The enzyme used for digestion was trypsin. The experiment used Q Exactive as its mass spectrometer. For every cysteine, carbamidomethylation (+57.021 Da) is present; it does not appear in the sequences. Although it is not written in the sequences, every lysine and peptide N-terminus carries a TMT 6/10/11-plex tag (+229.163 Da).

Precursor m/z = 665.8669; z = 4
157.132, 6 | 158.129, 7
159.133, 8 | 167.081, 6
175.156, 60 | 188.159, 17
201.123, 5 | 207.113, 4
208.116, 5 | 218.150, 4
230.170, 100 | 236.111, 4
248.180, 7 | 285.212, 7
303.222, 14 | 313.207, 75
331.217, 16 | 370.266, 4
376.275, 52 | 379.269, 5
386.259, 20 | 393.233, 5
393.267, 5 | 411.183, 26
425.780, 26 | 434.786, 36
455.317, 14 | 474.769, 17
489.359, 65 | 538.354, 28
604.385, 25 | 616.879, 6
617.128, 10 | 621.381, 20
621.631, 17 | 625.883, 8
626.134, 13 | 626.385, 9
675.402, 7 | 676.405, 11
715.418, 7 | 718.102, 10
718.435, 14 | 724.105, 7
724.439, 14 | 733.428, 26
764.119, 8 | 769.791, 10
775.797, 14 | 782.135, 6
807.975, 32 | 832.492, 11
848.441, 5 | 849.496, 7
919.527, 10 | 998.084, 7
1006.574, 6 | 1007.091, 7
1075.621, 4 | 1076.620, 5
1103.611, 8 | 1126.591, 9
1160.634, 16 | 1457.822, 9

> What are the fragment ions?
m/z 230.170: cleaved tag
m/z 376.275: y1
m/z 411.183: b1
m/z 474.769: b4-H3PO4++
m/z 489.359: y2
m/z 604.385: y3
m/z 715.418: y4-H2O
m/z 733.428: y4
m/z 807.975: y11++
m/z 832.492: y5
m/z 849.496: y12-H3PO4++
m/z 919.527: y6
m/z 1103.611: y8
m/z 1160.634: y9

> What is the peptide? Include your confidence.
T[Phospho]PKT[Phospho]PKGPSSVEDIK [99%]

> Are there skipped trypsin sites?
2, C-terminal to K3 and K6.

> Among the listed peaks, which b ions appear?
b1.

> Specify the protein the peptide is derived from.
Nucleophosmin (NPM1, P06748), residues 234 to 248.

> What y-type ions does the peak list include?
y1, y2, y3, y4, y5, y6, y8, y9 and y11.